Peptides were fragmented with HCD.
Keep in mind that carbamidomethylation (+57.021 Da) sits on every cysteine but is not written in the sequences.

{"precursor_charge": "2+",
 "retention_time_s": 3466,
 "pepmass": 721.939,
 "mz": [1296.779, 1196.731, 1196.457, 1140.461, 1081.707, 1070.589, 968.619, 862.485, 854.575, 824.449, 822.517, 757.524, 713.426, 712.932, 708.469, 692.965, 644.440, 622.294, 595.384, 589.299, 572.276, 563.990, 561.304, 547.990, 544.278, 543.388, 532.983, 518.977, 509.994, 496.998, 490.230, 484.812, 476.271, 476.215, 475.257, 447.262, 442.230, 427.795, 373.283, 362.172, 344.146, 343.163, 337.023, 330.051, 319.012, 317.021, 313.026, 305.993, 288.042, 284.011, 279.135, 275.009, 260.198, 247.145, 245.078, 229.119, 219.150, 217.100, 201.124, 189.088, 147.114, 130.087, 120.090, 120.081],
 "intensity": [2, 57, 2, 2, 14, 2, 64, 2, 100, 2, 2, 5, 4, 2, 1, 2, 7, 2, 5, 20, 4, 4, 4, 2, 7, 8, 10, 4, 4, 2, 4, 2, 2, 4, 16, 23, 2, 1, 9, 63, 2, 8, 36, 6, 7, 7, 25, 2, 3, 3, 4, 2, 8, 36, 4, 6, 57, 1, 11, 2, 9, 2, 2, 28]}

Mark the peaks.
m/z 147.11: y1
m/z 260.20: y2
m/z 373.28: y3
m/z 543.39: y5
m/z 644.44: y6
m/z 757.52: y7
m/z 854.58: y8
m/z 427.80: y8^2
m/z 968.62: y9
m/z 484.81: y9^2
m/z 1081.71: y10
m/z 1196.73: y11
m/z 247.15: b2
m/z 362.17: b3
m/z 475.26: b4
m/z 589.30: b5
m/z 1070.59: b10
m/z 130.09: y1-NH3
m/z 572.28: b5-NH3
m/z 219.15: a2
m/z 447.26: a4
m/z 561.30: a5
m/z 712.93: parent-H2O^2
m/z 713.43: parent-NH3^2
m/z 201.12: DI-CO internal
m/z 229.12: DI internal
m/z 343.16: DIN internal
m/z 442.23: VDIN internal
m/z 595.38: PLTGII internal
m/z 120.08: immonium F

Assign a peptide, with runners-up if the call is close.
FVDINPLTGIILK (near certain, 99%)

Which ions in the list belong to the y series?
y1, y2, y3, y5, y6, y7, y8, y9, y10 and y11.

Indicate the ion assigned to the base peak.
mz=854.575; ion=y8; description=the last 8 residues (PLTGIILK), charge 1+

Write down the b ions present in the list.
b2, b3, b4, b5 and b10.